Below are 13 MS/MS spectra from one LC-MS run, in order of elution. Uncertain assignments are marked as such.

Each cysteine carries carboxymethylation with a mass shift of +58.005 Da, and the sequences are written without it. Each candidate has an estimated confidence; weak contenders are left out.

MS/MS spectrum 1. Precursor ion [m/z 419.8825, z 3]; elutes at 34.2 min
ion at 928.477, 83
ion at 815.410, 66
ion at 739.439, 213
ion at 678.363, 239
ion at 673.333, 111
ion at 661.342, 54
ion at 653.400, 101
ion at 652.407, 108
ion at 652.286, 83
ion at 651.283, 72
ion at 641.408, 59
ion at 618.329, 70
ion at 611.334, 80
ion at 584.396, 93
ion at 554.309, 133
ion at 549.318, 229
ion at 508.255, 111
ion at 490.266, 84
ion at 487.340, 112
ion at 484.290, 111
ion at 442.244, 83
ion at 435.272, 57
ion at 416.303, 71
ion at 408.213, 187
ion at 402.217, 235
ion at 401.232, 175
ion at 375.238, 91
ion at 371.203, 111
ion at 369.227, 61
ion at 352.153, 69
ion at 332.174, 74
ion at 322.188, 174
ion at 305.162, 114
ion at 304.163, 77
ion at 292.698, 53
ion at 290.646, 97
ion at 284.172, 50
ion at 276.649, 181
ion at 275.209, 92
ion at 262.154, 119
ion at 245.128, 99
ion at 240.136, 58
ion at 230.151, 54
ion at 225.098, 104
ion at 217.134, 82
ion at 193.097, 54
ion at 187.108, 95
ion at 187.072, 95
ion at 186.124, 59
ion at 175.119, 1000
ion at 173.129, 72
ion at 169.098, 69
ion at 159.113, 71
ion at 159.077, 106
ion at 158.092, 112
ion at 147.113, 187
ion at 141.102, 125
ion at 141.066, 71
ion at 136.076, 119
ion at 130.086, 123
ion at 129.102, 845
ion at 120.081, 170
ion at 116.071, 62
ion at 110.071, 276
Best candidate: GGKAEHENLFR (99%)
Formula: C54H84N18O17; Calculated monoisotopic mass: 1256.6262 Da; Matched intensity: 33%; Source protein: Partitioning defective 3 homolog (PARD3, Q8TEW0); Location: 309-319
Explained peaks: y1 = 175.119, imm H = 110.071, y5 = 678.363, y4 = 549.318, y6^2 = 408.213, y2 = 322.188, imm F = 120.081, y2-17 = 305.162, y1-17 = 158.092, y8^2 = 508.255, b6^2 = 290.646, y6 = 815.410, y3 = 435.272
Likely co-fragmented peptide: RLGDSSGPALKR [z=3] - y3 = 416.303, b4 = 442.244, y4 = 487.340, y6 = 641.408, b7 = 673.333

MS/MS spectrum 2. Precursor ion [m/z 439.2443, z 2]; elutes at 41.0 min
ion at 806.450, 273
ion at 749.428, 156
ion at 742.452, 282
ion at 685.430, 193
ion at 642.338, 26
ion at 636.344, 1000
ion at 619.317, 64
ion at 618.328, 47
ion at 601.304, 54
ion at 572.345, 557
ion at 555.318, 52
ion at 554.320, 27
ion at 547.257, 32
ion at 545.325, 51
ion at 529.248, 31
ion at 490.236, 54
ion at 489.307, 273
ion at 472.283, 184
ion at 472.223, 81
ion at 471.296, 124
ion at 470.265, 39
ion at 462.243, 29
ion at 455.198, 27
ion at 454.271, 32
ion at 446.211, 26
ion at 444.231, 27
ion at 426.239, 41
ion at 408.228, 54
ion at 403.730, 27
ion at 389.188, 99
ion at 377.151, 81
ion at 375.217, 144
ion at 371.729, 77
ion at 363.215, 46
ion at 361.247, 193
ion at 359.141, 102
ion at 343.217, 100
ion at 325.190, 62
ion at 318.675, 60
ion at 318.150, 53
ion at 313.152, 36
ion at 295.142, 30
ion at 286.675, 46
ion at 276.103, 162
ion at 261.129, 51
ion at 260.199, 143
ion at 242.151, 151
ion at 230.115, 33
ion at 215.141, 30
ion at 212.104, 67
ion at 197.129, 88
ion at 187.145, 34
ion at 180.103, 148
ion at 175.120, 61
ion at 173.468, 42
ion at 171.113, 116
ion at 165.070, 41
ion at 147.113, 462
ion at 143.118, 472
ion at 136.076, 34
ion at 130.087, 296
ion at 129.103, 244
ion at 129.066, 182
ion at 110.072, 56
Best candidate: QM[Oxidation]LQTLK (99%)
Formula: C37H68N10O12S; Calculated monoisotopic mass: 876.4739 Da; Matched intensity: 37%; Source protein: FSD1-like protein (FSD1L, Q9BXM9); Location: 186-192
Explained peaks: y1 = 147.113, y1-17 = 130.087, y4 = 489.307, y1-18 = 129.103, y3 = 361.247, y6-64 = 685.430, y4-17 = 472.283, b2 = 276.103, y6 = 749.428, y6^2 = 375.217, y2 = 260.199, y4-18 = 471.296, y6-64^2 = 343.217, b3 = 389.188, b2-64 = 212.104, b3-64 = 325.190, int. M[Oxidation]LQT = 490.236

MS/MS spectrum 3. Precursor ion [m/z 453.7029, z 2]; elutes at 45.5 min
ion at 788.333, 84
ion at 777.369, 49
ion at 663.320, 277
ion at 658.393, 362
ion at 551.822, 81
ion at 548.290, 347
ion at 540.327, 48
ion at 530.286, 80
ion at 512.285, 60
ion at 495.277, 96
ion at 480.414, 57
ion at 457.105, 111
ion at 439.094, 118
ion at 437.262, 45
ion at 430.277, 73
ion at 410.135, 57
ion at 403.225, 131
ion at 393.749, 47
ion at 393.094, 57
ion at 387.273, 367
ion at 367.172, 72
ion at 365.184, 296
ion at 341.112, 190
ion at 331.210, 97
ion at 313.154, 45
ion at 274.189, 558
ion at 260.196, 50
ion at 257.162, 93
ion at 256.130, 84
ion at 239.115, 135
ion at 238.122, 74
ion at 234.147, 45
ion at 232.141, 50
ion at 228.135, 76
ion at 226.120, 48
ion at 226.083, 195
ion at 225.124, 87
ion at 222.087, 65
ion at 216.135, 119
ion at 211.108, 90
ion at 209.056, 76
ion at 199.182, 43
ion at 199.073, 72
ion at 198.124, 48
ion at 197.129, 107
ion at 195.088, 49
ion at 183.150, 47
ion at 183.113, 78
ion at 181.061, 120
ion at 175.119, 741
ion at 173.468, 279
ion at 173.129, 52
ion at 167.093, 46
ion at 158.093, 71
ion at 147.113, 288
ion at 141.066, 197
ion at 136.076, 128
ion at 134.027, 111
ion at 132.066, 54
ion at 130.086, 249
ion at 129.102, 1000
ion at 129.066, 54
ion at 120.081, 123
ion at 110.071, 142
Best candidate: ENDCIVR (99%)
Formula: C35H59N11O15S; Calculated monoisotopic mass: 905.3913 Da; Matched intensity: 31%; Source protein: Partitioning defective 3 homolog (PARD3, Q8TEW0); Location: 320-326
Explained peaks: y1 = 175.119, y2 = 274.189, y3 = 387.273, y4 = 548.290, y5 = 663.320, b2-18 = 226.083, b3-18 = 341.112, y2-17 = 257.162, y1-17 = 158.093, y6 = 777.369

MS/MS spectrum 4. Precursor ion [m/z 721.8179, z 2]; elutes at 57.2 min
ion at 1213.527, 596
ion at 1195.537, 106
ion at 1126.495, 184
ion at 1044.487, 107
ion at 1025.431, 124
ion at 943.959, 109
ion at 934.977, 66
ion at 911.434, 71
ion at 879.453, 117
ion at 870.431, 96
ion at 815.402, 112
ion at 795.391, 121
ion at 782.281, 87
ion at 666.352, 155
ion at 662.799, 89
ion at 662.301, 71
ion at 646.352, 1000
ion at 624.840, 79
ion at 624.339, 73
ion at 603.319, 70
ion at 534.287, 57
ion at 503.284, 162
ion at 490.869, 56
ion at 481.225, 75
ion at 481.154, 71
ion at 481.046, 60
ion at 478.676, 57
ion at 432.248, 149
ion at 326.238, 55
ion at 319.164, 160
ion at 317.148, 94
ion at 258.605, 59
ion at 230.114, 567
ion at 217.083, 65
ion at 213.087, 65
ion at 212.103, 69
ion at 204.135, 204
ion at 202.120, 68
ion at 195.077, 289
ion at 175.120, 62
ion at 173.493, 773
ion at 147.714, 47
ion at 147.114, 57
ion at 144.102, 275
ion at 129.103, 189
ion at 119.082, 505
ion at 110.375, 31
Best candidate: TQSTDDEYALDGK (99%)
Formula: C59H91N15O27; Calculated monoisotopic mass: 1441.6209 Da; Matched intensity: 37%; Source protein: Rho GTPase-activating protein 5 (ARHGAP5, Q13017); Location: 616-628
Explained peaks: y11 = 1213.527, b2 = 230.114, y2 = 204.135, y1-18 = 129.103, y10 = 1126.495, y5 = 503.284, y3 = 319.164, y6 = 666.352, y4 = 432.248, y7 = 795.391, b3 = 317.148, b2-18 = 212.103, a2 = 202.120, b2-17 = 213.087, y1 = 147.114

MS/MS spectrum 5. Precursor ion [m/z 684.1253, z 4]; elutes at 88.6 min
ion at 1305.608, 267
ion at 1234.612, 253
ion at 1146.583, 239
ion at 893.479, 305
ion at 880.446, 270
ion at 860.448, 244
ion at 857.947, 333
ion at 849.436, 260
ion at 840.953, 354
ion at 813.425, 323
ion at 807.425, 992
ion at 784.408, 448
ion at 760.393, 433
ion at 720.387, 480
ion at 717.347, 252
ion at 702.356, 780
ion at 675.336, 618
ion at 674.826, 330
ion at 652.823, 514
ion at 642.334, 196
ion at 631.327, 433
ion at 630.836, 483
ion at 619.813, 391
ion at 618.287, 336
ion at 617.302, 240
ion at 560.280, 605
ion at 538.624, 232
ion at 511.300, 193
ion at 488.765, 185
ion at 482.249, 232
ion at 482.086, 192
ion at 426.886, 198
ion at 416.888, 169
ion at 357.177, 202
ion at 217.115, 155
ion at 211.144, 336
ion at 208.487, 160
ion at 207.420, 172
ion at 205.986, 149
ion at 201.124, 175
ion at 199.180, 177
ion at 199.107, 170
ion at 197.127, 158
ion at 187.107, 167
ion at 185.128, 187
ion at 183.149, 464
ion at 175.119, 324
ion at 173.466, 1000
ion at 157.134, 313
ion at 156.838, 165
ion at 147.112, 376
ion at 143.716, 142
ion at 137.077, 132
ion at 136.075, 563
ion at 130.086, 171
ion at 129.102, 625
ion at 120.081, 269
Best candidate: LPEGKPVQVATPIVASSEAVAEKEGAR (90%)
Formula: C119H201N33O40; Calculated monoisotopic mass: 2732.4709 Da; Matched intensity: 29%; Source protein: Rab11 family-interacting protein 5 (RAB11FIP5, Q9BXF6); Location: 428-454
Explained peaks: y16^2 = 807.425, y14^2 = 702.356, y13^2 = 652.823, a2 = 183.149, y7 = 760.393, b2 = 211.144, y17^2 = 857.947, y1 = 175.119, y18^2 = 893.479, y17-17^2 = 849.436, y12^2 = 617.302, y11 = 1146.583, y16^3 = 538.624

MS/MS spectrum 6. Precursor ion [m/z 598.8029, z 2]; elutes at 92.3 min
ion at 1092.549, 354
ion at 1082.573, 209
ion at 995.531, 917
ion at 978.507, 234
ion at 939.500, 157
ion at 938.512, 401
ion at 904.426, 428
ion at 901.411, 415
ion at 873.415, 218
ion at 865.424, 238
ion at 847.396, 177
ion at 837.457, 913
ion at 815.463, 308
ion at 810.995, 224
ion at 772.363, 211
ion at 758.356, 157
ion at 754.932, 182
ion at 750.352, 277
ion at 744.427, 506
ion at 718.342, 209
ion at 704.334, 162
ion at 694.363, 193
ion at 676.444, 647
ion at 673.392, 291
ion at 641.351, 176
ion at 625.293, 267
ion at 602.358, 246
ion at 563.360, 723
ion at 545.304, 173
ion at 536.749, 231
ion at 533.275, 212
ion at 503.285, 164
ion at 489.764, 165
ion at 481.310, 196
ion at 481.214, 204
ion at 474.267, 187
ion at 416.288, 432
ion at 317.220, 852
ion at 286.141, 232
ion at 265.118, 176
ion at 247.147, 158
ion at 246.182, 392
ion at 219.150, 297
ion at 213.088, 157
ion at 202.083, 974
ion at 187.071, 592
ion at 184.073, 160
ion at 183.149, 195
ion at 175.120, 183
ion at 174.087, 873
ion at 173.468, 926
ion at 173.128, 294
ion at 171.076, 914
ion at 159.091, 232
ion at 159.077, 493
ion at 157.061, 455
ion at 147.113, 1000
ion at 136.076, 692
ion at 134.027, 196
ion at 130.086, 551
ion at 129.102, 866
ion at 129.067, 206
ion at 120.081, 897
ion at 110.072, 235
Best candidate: NSGTCLFVAVK (99%)
Formula: C52H85N13O17S; Calculated monoisotopic mass: 1195.5907 Da; Matched intensity: 50%; Source protein: Serine/threonine-protein kinase MRCK beta (CDC42BPB, Q9Y5S2); Location: 1339-1349
Explained peaks: y1 = 147.113, b2 = 202.083, y9 = 995.531, y7 = 837.457, imm F = 120.081, a2 = 174.087, y1-18 = 129.102, y3 = 317.220, y5 = 563.360, y6 = 676.444, y1-17 = 130.086, int. GT = 159.077, y4 = 416.288, y8 = 938.512, y2 = 246.182, int. FV-28 = 219.150, y9-17 = 978.507, y10-17^2 = 533.275, y10 = 1082.573, b2-18 = 184.073, int. FV = 247.147

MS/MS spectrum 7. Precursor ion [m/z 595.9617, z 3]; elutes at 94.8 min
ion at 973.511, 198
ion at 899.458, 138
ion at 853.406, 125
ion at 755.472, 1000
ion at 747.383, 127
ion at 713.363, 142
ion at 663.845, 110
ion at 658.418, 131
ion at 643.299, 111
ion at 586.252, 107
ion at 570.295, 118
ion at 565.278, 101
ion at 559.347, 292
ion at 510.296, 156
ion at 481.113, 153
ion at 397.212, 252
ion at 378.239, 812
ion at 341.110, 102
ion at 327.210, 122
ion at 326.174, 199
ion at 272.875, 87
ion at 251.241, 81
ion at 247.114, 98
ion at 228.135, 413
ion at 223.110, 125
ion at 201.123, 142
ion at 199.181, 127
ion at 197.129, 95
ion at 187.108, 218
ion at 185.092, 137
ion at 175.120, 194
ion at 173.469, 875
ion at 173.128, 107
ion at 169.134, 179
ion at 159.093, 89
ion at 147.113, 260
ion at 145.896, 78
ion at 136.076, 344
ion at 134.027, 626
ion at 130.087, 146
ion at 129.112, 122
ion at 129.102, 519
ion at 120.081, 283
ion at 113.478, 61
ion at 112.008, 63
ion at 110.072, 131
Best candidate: VQVQDNEGCPVEALVK (90%)
Formula: C75H124N20O28S; Calculated monoisotopic mass: 1784.8615 Da; Matched intensity: 47%; Source protein: Filamin-A (FLNA, P21333); Location: 709-724
Explained peaks: y7 = 755.472, y7^2 = 378.239, y1-18 = 129.102, b2 = 228.135, y5 = 559.347, y1 = 147.113, int. PVEA = 397.212, int. PVE = 326.174, y9 = 973.511, int. PVEAL = 510.296, y1-17 = 130.087, y8-17 = 899.458, y6 = 658.418, b3 = 327.210, b5 = 570.295

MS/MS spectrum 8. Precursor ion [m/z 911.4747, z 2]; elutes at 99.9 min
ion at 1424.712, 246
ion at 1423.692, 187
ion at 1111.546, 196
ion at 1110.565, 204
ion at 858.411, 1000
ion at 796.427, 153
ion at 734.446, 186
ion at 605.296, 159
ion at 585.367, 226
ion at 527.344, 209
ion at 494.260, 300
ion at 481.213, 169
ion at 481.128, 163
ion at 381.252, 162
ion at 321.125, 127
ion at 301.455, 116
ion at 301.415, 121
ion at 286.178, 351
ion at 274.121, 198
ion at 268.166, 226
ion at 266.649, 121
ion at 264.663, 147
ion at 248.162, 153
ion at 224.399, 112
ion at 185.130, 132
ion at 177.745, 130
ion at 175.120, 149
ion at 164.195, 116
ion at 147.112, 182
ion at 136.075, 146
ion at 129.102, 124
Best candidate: AITIANQTNCPLYITK (90%)
Formula: C80H132N20O26S; Calculated monoisotopic mass: 1820.9342 Da; Matched intensity: 36%; Source protein: Dihydropyrimidinase-related protein 2 (DPYSL2, Q16555); Location: 239-254
Explained peaks: b3 = 286.178, b3-18 = 268.166, y9 = 1110.565, y12 = 1423.692, y6 = 734.446, y1 = 147.112, b4-18 = 381.252, b8-17 = 796.427, y2 = 248.162, imm Y = 136.075, b2 = 185.130, y1-18 = 129.102

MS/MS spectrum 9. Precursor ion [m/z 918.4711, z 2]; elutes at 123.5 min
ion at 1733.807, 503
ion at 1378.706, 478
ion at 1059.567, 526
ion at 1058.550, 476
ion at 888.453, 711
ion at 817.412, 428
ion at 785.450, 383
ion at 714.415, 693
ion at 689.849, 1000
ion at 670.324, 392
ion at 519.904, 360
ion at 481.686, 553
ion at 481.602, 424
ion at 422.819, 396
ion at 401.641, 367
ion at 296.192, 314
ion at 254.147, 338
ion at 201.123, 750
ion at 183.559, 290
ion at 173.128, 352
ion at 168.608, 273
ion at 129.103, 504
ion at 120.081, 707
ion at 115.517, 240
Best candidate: SLVGTPYWM[Oxidation]APELISR (90%)
Formula: C84H130N20O24S; Calculated monoisotopic mass: 1834.9288 Da; Matched intensity: 32%; Source protein: Serine/threonine-protein kinase PAK 4 (PAK4, O96013); Location: 474-489
Explained peaks: y11^2 = 689.849, b2 = 201.123, y6 = 714.415, y11 = 1378.706, y7 = 785.450, a2 = 173.128

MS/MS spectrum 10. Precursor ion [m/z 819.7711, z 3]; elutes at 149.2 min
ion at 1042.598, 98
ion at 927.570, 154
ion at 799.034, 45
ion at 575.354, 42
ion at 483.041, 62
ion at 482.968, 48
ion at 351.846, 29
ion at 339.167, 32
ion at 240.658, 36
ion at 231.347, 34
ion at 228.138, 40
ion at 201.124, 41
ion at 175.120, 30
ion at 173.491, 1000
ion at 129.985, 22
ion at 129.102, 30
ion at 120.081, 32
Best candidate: EVQFNEVLAASNLDPAALTLVSR (60%)
Explained peaks: y9 = 927.570, y10 = 1042.598, y5 = 575.354, a2 = 201.124, b3-18 = 339.167, imm F = 120.081, y1 = 175.120

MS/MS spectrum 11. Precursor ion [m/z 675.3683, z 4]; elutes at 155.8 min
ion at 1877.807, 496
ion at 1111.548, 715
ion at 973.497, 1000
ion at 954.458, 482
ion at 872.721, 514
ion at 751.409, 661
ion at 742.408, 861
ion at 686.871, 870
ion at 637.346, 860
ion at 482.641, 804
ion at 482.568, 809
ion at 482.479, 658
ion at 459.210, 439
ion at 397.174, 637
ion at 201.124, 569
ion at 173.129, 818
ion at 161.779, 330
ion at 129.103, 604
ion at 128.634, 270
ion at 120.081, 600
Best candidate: TVEELLETGLIQVATKEEELNAIR (60%)
Explained peaks: y8 = 973.497, y12^2 = 686.871, y11^2 = 637.346, a2 = 173.129, b2 = 201.124, b4 = 459.210

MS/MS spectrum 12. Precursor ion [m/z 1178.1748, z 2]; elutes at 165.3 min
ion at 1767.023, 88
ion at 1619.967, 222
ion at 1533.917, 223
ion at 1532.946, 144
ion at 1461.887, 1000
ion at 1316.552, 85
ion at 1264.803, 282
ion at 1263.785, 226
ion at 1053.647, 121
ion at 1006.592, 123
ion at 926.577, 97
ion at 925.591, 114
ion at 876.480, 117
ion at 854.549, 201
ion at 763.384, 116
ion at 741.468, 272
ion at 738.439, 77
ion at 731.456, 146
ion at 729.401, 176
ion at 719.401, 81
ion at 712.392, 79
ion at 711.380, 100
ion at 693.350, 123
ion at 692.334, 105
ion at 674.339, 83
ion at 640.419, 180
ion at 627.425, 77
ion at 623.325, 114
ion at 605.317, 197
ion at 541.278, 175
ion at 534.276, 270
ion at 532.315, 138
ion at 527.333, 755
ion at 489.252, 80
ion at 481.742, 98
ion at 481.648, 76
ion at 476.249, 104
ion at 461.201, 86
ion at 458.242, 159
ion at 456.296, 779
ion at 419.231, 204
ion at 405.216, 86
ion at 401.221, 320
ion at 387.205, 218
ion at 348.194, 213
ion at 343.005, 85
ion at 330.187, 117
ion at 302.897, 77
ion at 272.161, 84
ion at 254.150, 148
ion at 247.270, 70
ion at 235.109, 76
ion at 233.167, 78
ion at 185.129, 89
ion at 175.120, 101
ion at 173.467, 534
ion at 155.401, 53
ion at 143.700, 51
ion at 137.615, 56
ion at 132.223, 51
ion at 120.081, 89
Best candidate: ALSFLGFSAPTPIQALTLAPAIR (99%)
Formula: C111H179N27O29; Calculated monoisotopic mass: 2354.3362 Da; Matched intensity: 54%; Source protein: ATP-dependent RNA helicase DDX24 (DDX24, Q9GZR7); Location: 206-228
Explained peaks: y14 = 1461.887, y4 = 456.296, y5 = 527.333, b4-18 = 401.221, y7 = 741.468, y12 = 1263.785, y16 = 1619.967, int. LSF = 348.194, b4 = 419.231, y8 = 854.549, y6 = 640.419, b3-18 = 254.150, y14^2 = 731.456, b5 = 532.315, y10 = 1053.647, y9 = 925.591, y1 = 175.120, imm F = 120.081, b2 = 185.129, y17 = 1767.023, int. SFLG = 405.216, b3 = 272.161, int. SF = 235.109

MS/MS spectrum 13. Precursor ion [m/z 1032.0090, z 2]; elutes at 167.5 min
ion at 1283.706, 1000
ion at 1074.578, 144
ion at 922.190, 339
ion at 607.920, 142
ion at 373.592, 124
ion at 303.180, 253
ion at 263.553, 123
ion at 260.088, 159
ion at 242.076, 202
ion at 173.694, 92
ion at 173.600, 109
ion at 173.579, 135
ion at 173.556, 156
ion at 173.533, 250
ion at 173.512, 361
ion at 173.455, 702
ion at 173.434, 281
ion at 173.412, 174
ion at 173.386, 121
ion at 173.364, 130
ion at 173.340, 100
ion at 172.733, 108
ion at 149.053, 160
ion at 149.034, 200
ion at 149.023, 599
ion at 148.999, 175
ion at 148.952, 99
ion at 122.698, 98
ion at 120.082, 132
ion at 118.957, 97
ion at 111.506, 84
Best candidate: DSGLFCVPLTALLEQDQR (60%)
Explained peaks: y11 = 1283.706, y2 = 303.180, b3-18 = 242.076, b3 = 260.088, imm F = 120.082

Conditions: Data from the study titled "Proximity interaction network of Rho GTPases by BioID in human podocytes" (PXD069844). Derived from Homo sapiens. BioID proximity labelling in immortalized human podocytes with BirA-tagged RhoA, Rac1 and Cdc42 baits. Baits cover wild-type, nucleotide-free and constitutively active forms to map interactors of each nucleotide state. Digestion was done with trypsin. The peptides were measured on Orbitrap Fusion.